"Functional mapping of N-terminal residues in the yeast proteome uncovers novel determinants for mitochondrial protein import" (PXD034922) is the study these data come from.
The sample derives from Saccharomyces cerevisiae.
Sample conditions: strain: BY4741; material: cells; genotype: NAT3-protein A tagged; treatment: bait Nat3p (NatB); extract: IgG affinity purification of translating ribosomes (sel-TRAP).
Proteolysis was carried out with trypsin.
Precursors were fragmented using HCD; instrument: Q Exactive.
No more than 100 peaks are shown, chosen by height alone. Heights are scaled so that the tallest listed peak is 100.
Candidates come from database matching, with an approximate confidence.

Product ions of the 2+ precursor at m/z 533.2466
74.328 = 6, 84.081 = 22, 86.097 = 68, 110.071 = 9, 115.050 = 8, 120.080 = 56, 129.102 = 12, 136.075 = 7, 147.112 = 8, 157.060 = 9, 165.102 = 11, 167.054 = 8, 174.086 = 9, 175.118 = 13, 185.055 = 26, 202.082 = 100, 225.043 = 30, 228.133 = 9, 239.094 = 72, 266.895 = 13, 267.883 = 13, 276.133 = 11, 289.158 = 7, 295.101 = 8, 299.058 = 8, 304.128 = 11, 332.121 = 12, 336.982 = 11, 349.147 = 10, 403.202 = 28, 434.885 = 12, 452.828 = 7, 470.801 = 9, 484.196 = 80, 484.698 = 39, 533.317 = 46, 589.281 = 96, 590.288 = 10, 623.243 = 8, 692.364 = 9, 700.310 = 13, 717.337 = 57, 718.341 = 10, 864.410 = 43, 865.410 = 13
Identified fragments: 175.118 y1+, 289.158 y2+, 403.202 y3+, 589.281 y4+, 717.337 y5+, 864.410 y6+, 202.082 b2+, 349.147 b3+, 700.310 y5-NH3+, 185.055 b2-NH3+, 332.121 b3-NH3+, 174.086 a2+, 276.133 internal FQ, 120.080 Imm-F, 590.288 y4+ isotope, 718.341 y5+ isotope, 865.410 y6+ isotope
Candidate peptides:
#1 SNFQWNNR (99%)
Mods: none
Chemical formula: C46H64N16O14
Theoretical neutral mass: 1064.4788 Da
Intensity explained: 48%
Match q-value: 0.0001
Source protein: 20S-pre-rRNA D-site endonuclease NOB1 (NOB1, Q08444)
Organism: Saccharomyces cerevisiae
Residues whose order the peaks leave open: S1-N2